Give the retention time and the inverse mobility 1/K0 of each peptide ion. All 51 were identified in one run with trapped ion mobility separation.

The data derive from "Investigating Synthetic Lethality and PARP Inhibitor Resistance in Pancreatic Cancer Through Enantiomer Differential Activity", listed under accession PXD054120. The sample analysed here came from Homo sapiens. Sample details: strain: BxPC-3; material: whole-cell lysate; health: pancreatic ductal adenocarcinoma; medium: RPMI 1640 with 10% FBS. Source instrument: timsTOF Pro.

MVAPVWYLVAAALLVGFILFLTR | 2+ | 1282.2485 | 59.1 min | 1.359
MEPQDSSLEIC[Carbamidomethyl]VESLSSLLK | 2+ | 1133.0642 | 57.5 min | 1.277
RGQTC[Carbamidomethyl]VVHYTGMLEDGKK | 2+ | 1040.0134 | 20.8 min | 1.164
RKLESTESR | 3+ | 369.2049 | 6.3 min | 0.723
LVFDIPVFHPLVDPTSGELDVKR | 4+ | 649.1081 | 51.9 min | 0.944
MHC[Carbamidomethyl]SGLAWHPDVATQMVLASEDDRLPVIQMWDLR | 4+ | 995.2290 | 53.7 min | 1.146
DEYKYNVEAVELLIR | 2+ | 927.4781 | 46.5 min | 1.133
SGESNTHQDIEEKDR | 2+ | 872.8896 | 7.6 min | 1.065
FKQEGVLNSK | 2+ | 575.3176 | 15.7 min | 0.893
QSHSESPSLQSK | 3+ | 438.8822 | 7.8 min | 0.727
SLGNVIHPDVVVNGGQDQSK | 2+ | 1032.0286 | 30.5 min | 1.181
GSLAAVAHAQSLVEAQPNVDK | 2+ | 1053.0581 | 32.7 min | 1.252
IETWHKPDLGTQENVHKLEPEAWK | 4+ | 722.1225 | 30.5 min | 0.978
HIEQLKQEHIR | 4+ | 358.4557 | 13.4 min | 0.716
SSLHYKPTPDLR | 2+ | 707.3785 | 18.7 min | 0.973
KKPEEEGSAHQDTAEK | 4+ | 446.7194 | 6.8 min | 0.787
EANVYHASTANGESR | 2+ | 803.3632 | 13.2 min | 1.016
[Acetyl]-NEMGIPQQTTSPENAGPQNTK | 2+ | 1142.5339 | 25.9 min | 1.194
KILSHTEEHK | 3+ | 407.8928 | 6.4 min | 0.743
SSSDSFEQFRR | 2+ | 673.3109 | 20.8 min | 0.945
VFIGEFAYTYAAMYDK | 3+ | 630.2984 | 58.7 min | 0.908
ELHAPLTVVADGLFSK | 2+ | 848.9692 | 45.2 min | 1.123
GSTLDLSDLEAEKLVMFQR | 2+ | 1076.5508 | 47.8 min | 1.269
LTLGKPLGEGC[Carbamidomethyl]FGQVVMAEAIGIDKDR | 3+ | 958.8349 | 46.6 min | 1.205
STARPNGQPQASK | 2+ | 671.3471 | 7.3 min | 0.959
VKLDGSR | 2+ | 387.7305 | 7.8 min | 0.756
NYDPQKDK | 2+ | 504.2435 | 10.1 min | 0.822
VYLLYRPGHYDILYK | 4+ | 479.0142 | 36.7 min | 0.818
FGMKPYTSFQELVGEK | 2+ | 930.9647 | 40.2 min | 1.130
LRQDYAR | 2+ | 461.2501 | 11.2 min | 0.833
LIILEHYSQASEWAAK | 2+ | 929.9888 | 36.9 min | 1.176
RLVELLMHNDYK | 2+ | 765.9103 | 29.4 min | 1.059
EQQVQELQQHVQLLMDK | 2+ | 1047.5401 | 38.5 min | 1.209
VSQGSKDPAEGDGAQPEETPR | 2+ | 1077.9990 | 15.7 min | 1.145
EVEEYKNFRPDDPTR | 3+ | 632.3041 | 22.5 min | 0.848
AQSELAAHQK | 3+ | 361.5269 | 10.0 min | 0.701
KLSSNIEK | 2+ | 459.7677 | 7.7 min | 0.815
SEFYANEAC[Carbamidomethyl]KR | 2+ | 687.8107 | 16.2 min | 0.974
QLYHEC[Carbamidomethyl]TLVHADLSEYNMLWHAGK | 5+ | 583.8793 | 40.1 min | 0.906
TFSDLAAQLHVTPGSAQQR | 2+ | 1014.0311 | 36.3 min | 1.234
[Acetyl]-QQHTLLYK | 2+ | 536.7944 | 16.1 min | 0.853
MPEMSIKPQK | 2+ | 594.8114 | 21.1 min | 0.913
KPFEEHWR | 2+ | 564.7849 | 16.1 min | 0.880
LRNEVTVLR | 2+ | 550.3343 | 20.0 min | 0.887
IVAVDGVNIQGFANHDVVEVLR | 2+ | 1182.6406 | 46.3 min | 1.326
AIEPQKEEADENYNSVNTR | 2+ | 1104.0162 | 20.5 min | 1.193
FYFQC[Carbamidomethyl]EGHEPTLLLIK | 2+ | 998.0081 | 43.5 min | 1.208
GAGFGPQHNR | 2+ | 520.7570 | 7.7 min | 0.857
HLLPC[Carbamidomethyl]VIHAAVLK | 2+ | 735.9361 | 32.1 min | 1.054
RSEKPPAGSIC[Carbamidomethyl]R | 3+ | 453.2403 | 11.3 min | 0.775
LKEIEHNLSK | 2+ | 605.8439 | 13.8 min | 0.918